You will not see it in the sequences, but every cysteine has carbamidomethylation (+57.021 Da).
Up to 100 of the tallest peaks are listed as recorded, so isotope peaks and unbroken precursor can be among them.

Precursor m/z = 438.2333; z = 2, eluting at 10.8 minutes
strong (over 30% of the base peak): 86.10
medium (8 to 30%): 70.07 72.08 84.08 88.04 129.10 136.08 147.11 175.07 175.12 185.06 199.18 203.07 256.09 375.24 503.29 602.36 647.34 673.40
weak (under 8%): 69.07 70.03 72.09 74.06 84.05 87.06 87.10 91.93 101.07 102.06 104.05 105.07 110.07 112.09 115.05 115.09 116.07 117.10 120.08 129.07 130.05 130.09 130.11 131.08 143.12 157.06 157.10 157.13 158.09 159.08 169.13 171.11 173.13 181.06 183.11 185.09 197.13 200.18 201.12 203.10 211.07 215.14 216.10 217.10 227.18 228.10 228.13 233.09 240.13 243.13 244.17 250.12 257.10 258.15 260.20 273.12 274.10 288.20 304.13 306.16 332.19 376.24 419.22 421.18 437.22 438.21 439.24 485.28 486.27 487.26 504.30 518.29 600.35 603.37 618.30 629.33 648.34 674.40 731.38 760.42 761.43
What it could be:
1. DSAVQSLR - 99%
Mods: none
Molecular formula: C35H62N12O14
Monoisotopic mass: 874.4508 Da
Precursor error: +1.4 ppm
Matched intensity: 52%
Cleavages seen: 6 of 7
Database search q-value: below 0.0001
Source protein: GPI inositol-deacylase (Pgap1, Q3UUQ7)
Observed mass: 874.452 Da
Fragment annotation:
mz,ion
175.12,y1
288.20,y2
375.24,y3
503.29,y4
602.36,y5
673.40,y6
203.07,b2
274.10,b3
158.09,y1-17
485.28,y4-18
486.27,y4-17
185.06,b2-18
256.09,b3-18
88.04,a1
175.07,a2
131.08,internal SA-28
143.12,internal AV-28
159.08,internal SA
171.11,internal AV
173.13,internal SL-28
183.11,internal SL-18
201.12,internal SL
216.10,internal QS
228.13,internal VQ
240.13,internal SAV-18
258.15,internal SAV
72.08,imm V
84.05,imm Q-17
86.10,imm L/I
101.07,imm Q
112.09,imm R-17
87.10,imm L/I isotope
257.10,b3-18 isotope
376.24,y3 isotope
504.30,y4 isotope
603.37,y5 isotope
674.40,y6 isotope
Probable co-eluting peptide: IIEVSGQK, charge 2, m/z 437.26; its peaks: y1 147.11, b2 227.18, y3 332.19, y4 419.22, y5 518.29, y6 647.34, y7 760.42

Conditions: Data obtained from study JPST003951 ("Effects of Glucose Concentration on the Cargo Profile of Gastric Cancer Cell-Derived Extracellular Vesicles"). Organism: Mus musculus. Sample details: strain: GAN-KP gastric cancer cells; material: extracellular vesicles from conditioned medium. Proteolysis: trypsin. Mass spectrometer: Q Exactive.